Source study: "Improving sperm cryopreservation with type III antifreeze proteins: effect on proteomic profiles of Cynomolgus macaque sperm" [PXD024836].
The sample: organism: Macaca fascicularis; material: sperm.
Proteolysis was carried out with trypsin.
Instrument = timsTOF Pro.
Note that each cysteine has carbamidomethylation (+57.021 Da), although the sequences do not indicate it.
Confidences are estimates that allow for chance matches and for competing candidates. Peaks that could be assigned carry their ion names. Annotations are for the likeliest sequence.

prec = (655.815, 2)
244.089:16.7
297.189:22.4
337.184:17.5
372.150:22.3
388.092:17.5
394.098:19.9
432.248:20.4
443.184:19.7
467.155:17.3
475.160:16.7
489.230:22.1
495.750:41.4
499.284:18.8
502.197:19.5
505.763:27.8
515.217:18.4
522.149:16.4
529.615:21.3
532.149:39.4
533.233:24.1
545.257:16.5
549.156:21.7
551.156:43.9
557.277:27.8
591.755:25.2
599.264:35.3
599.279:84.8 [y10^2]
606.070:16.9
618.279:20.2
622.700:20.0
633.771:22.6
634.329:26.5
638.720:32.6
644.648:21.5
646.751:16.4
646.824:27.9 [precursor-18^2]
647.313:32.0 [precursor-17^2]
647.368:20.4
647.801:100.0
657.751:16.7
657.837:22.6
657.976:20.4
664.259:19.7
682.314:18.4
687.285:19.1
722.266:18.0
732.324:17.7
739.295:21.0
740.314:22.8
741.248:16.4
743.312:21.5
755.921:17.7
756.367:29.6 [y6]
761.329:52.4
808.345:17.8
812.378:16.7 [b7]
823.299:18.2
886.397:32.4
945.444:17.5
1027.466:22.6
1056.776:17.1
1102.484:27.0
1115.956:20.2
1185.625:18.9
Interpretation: IPSQEQEHSQK (prob. 0.30)
Observed mass: 1309.615 Da